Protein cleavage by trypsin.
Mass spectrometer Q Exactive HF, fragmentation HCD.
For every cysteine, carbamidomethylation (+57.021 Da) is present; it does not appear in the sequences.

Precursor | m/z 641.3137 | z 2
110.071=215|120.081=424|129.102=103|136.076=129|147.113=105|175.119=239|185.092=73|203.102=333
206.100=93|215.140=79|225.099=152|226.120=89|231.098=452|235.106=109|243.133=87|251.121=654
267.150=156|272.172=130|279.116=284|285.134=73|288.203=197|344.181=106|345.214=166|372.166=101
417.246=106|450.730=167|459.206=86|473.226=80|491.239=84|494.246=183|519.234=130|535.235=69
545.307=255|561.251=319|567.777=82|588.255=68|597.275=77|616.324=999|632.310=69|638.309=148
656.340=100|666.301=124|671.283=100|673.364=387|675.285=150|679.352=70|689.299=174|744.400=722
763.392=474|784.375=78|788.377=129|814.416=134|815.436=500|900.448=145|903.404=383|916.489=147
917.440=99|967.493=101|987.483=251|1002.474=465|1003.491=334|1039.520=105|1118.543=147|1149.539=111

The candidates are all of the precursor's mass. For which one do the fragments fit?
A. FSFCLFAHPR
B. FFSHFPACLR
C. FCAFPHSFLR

B
Per candidate, the matched b and y ions number 6 for A, 11 for B and 3 for C.

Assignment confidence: 0.99
Annotation: y5 (616.324); y6 (763.392); imm(F) (120.081); y8 (987.483); y1 (175.119); imm(H) (110.071); y2 (288.203); y8²⁺ (494.246); y7²⁺ (450.730); a2 (267.150); a5 (638.309); y7 (900.448); b4 (519.234); b5 (666.301); int. FSH (372.166); a4 (491.239); y9²⁺ (567.777); parent-H2O²⁺ (632.310)
Probably mixed in: MFVDLNPDSDK, 2+, precursor 640.80. Ions: y1 (147.113); b2 (279.116); y5 (561.251); y7 (788.377); y8 (903.404); y9 (1002.474); y10 (1149.539)